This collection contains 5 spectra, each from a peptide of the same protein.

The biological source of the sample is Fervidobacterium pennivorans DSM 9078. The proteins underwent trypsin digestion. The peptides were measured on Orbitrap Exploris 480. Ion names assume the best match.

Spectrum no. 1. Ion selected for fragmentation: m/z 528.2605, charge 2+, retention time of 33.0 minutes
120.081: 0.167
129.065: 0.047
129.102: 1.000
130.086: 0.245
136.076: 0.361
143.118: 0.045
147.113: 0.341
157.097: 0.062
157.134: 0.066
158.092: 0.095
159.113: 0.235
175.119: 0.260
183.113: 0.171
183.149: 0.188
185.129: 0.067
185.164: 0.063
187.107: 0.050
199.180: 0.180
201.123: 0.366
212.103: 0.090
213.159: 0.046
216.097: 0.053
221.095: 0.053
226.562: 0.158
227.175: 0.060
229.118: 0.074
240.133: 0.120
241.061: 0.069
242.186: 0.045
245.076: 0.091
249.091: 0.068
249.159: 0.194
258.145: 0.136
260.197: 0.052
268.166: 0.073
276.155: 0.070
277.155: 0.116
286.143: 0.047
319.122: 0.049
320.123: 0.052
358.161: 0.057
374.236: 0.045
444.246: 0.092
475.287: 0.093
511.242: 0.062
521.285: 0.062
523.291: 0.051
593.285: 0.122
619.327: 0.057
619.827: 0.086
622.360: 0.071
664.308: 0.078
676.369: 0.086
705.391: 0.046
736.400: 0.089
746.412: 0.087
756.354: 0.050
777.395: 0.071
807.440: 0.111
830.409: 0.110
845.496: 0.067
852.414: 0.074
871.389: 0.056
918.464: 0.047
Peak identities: y(1) +K (147.113), y(2) +L (260.197), y(3) +N (374.236), y(4) +T (475.287), y(5) +F (622.360), y(6) +N (736.400), y(7) +A (807.440), b(2) +M[+15.9949]T (249.091), b(3) +A (320.123), y(1)-H2O (129.102), y(1)-NH3 (130.086), y(2)-H2O (242.186), a(2) (221.095), imm. F (120.081)
Best match: M[+15.9949]TANFTNLK (confidence 0.99)

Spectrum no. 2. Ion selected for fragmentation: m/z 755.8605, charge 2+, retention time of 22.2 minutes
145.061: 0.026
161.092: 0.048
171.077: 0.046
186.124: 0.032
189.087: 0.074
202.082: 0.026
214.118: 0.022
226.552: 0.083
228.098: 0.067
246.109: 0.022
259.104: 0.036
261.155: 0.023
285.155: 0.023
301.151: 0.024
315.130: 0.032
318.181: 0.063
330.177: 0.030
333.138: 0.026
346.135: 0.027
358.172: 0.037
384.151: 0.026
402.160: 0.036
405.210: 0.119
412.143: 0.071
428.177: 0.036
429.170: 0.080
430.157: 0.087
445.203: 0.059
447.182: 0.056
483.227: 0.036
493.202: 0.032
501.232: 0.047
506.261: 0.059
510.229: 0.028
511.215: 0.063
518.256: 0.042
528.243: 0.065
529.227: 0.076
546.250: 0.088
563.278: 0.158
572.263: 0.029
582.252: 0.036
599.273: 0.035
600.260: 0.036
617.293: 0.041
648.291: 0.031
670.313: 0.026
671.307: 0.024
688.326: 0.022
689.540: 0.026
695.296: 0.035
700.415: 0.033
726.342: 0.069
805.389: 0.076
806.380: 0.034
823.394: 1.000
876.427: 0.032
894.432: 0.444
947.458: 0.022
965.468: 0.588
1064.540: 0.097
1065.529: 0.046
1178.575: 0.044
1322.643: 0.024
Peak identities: y(3) +GGK (261.155), y(4) +G (318.181), y(5) +S (405.210), y(6) +T (506.261), y(7) +G (563.278), y(8) +Y (726.342), y(9) +P (823.394), y(10) +A (894.432), y(11) +A (965.468), y(12) +V (1064.540), y(13) +N (1178.575), y(15) +GS (1322.643), b(2) +TS (189.087), b(3) +G (246.109), b(4) +S (333.138), b(5) +N (447.182), b(6) +V (546.250), b(7) +A (617.293), b(8) +A (688.326), y(2)-H2O (186.124), y(4)-NH3 (301.151), y(9)-H2O (805.389), y(9)-NH3 (806.380), y(10)-H2O (876.427), y(11)-H2O (947.458), b(2)-H2O (171.077), b(3)-H2O (228.098), b(4)-H2O (315.130), b(5)-H2O (429.170), b(5)-NH3 (430.157), b(6)-H2O (528.243), b(6)-NH3 (529.227), b(7)-H2O (599.273), b(7)-NH3 (600.260), b(8)-H2O (670.313), b(8)-NH3 (671.307), a(2) (161.092), a(6) (518.256), SG internal (145.061), SN internal (202.082), NV internal (214.118), GSN internal (259.104), NVA internal (285.155), SGSN internal (346.135), GSNV internal (358.172)
Best match: TSGSNVAAPYGTSGGGK (confidence 0.99)

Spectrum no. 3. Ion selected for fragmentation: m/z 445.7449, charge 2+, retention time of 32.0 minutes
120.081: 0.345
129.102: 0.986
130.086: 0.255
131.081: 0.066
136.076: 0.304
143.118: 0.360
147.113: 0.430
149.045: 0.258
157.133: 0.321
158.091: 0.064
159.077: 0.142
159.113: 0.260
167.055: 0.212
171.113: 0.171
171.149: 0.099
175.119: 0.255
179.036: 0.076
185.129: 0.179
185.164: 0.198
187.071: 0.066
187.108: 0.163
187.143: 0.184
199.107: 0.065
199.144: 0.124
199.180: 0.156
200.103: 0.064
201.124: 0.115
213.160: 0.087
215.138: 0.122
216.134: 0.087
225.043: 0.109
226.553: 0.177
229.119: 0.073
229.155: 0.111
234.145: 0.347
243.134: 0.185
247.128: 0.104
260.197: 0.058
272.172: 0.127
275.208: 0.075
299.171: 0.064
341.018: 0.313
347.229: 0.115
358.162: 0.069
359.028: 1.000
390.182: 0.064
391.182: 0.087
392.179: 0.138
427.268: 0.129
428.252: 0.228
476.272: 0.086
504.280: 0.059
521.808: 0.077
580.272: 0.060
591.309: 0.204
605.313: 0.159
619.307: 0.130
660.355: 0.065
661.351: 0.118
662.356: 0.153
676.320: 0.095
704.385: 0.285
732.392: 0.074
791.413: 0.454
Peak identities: y(1) +K (147.113), y(2) +S (234.145), y(3) +L (347.229), y(4) +E (476.272), y(5) +E (605.313), y(6) +V (704.385), y(7) +S (791.413), b(2) +VS (187.108), y(1)-H2O (129.102), y(1)-NH3 (130.086), y(2)-H2O (216.134), a(2) (159.113), VEE internal (358.162)
Best match: VSVEELSK (confidence 0.99)

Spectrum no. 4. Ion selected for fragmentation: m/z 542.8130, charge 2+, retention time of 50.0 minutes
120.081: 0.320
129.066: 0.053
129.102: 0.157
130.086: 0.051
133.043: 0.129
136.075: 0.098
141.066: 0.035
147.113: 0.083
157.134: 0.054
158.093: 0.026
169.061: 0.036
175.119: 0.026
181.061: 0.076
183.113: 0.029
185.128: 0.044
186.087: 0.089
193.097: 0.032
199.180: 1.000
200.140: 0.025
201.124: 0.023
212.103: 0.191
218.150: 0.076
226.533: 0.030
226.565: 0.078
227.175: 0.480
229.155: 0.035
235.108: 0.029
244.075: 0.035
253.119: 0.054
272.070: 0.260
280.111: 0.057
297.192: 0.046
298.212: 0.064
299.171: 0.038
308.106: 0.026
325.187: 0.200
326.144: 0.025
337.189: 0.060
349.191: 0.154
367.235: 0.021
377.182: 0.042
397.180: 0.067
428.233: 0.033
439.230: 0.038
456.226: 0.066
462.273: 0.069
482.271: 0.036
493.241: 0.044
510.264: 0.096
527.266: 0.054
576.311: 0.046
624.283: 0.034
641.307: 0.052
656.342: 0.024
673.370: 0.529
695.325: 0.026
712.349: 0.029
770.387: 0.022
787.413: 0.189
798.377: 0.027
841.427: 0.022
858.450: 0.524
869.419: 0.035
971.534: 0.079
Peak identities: y(1) +K (147.113), y(2) +A (218.150), y(3) +M (349.191), y(4) +I (462.273), y(5) +N (576.311), y(6) +P (673.370), y(6)^2+ (337.189), y(7) +N (787.413), y(8) +A (858.450), y(9) +L (971.534), b(2) +LL (227.175), b(3) +A (298.212), y(1)-H2O (129.102), y(1)-NH3 (130.086), y(2)-H2O (200.140), y(2)-NH3 (201.124), y(6)-NH3 (656.342), y(7)-NH3 (770.387), y(8)-NH3 (841.427), a(2) (199.180), LA-CO internal (157.134), AN-CO internal (158.093), LA internal (185.128), AN internal (186.087), NP internal (212.103), LAN internal (299.171), PNI internal (325.187), NPN internal (326.144), ANPN internal (397.180), NPNI internal (439.230), PNIM internal (456.226), PNIMA internal (527.266)
Best match: LLANPNIMAK (confidence 0.99)

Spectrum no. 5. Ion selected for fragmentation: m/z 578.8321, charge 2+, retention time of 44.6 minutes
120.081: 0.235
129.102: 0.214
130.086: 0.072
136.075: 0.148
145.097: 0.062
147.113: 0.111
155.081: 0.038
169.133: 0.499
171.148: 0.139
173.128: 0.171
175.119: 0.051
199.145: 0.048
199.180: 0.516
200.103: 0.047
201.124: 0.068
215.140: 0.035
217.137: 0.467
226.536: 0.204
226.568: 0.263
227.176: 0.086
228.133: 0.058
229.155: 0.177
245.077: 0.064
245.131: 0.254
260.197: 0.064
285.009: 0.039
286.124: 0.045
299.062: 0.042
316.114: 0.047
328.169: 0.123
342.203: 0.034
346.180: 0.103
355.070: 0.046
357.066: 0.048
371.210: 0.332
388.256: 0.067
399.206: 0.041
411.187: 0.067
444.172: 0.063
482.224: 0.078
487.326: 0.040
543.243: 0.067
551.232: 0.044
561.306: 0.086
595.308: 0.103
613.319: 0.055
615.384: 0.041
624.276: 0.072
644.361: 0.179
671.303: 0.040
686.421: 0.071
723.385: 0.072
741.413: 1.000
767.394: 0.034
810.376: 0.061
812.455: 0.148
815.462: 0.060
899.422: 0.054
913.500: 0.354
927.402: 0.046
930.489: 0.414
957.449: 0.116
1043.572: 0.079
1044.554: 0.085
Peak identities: y(1) +K (147.113), y(2) +I (260.197), y(3) +Q (388.256), y(4) +V (487.326), y(5) +Q (615.384), y(6) +A (686.421), y(7) +E (815.462), y(8) +D (930.489), y(9) +I (1043.572), b(2) +II (227.176), b(3) +D (342.203), y(1)-H2O (129.102), y(1)-NH3 (130.086), a(2) (199.180)
Best match: IIDEAQVQIK (confidence 0.99)
Probable second peptide in the scan: LMTAPPSEALK, 2+, precursor 579.32. Ions: b(2) (245.131), b(3) (346.180), y(6) (644.361), y(7) (741.413), y(8) (812.455), y(9) (913.500)

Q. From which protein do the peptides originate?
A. Type II secretory pathway, component PulD (Ferpe_1676, H9UDZ1).

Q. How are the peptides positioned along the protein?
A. MTANFTNLK (129-137), VSVEELSK (219-226), IIDEAQVQIK (1220-1229), TSGSNVAAPYGTSGGGK (1230-1246), LLANPNIMAK (1247-1256).

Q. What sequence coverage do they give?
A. 4% coverage, from 54 of 1395 residues.